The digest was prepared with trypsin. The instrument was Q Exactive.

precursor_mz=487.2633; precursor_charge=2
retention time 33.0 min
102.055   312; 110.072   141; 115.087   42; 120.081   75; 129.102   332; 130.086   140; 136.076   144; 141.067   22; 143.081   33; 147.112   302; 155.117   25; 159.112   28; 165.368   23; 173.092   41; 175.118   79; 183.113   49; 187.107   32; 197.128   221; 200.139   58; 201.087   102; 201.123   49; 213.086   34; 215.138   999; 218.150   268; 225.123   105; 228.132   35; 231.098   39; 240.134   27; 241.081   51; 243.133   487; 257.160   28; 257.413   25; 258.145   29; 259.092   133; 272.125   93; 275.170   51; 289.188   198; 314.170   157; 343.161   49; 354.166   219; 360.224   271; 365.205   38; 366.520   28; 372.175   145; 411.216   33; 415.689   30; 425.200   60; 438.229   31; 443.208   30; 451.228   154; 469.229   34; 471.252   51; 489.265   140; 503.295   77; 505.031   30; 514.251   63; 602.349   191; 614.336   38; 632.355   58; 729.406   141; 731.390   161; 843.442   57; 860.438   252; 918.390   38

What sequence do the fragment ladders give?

Neutral mass 972.512 Da (precursor m/z 487.2633, 2+).

y ladder, starting at 19.018 for water plus a proton, read from the C-terminus:
y1 147.112: +128.094 = K
y2 218.150: +71.038 = A
y3 289.188: +71.038 = A
y4 360.224: +71.036 = A
y5 489.265: +129.041 = E
y6 602.349: +113.084 = L/I
y7 731.390: +129.041 = E
y8 860.438: +129.048 = E
Spacing between the final y ion and MH+: 113.08 = L/I

b-ion ladder, read starting at the N-terminus, from a single proton (1.007):
b2 243.133: +242.126 = tentatively E + L/I, or K + N, order unknown
b3 372.175: +129.042 = E

The match is IEELEAAAK (calculated mass 972.513 Da). The mass differences alone cannot distinguish L from I.

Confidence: 99%
Identified fragments: y1 (147.112); y2 (218.150); y3 (289.188); y4 (360.224); y5 (489.265); y6 (602.349); y7 (731.390); y8 (860.438); b2 (243.133); b3 (372.175); y1-H2O (129.102); y1-NH3 (130.086); y2-H2O (200.139); y2-NH3 (201.123); y5-H2O (471.252); b2-H2O (225.123); b3-H2O (354.166); a2 (215.138); int(AA-CO) (115.087); int(AA) (143.081); int(EA-CO) (173.092); int(EA) (201.087); int(EE-CO) (231.098); int(EE-H2O) (241.081); int(EE) (259.092); int(EAA) (272.125); int(LEA) (314.170); int(EAAA) (343.161); immonium E (102.055)